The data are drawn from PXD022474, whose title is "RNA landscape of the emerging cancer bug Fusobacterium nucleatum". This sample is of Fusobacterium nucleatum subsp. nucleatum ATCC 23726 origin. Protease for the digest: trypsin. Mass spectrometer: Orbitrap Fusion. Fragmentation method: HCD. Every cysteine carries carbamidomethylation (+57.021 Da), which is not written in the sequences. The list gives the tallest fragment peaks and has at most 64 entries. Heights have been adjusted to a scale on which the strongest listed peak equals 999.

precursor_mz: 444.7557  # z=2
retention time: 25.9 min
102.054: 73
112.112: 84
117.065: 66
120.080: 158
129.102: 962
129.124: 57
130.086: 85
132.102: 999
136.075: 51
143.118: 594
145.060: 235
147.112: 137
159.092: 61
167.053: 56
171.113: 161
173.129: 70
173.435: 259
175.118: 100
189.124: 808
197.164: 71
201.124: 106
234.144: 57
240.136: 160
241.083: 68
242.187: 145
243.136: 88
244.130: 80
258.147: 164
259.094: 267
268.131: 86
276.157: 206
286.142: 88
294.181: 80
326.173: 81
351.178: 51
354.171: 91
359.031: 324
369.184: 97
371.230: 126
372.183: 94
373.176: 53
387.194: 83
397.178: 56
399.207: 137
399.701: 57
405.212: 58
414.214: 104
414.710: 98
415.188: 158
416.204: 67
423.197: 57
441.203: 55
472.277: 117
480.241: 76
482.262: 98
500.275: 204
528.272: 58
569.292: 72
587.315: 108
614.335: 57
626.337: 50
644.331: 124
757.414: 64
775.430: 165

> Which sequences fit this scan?
1. IKEEISGL (almost certain)

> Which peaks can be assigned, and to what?
102.054 imm(E)
132.102 y1
171.113 y2-18
189.124 y2
242.187 b2
258.147 y3-18
276.157 y3
371.230 b3
472.277 a4
482.262 b4-18
500.275 b4
757.414 b7
775.430 y7

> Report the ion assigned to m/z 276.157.
m/z 276.157 = y3; the last 3 residues (SGL), charge 1+.

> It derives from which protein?
ParB/Sulfiredoxin domain-containing protein (HMPREF0397_1791, D5RF06), residues 398 to 405.

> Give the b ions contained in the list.
b2, b3, b4 and b7.